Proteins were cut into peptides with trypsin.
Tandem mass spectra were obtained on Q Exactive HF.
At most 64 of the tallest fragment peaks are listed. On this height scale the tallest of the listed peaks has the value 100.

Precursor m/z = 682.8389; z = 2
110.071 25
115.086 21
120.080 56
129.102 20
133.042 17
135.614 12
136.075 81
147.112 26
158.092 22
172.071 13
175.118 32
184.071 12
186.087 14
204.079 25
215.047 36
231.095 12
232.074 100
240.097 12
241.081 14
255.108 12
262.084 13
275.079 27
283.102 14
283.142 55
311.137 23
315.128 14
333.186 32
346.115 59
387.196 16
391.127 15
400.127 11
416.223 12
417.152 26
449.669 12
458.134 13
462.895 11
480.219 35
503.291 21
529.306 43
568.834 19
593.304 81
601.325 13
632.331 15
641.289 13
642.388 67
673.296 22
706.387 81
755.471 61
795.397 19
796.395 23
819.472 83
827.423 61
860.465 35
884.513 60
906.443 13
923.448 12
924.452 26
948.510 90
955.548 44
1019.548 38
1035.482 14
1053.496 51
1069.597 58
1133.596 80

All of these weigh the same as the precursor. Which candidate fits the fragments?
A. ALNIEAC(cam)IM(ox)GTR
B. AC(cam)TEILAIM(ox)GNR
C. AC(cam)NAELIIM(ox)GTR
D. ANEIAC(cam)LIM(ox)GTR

Choose C, AC(cam)NAELIIM(ox)GTR. b and y ions matched in the spectrum: 4 for A, 3 for B, 12 for C and 7 for D.

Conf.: 99%
Identified fragments: y1 175.118; y3 333.186; y4 480.219; y5 593.304; y6 706.387; y7 819.472; y8 948.510; y9 1019.548; y10 1133.596; b2 232.074; b3 346.115; b4 417.152; y1-NH3 158.092; y4-CH4SO 416.223; y5-CH4SO 529.306; y6-CH4SO 642.388; y7-CH4SO 755.471; y8-CH4SO 884.513; y9-CH4SO 955.548; y10-CH4SO 1069.597; b4-NH3 400.127; a2 204.079; internal NAE 315.128; imm(C(cam)) 133.042
Another precursor seems to contribute: FYEQYESAVAR, 2+, precursor 681.82. Ions: b2 311.137; y5 503.291; y6 632.331; y7 795.397; y8 923.448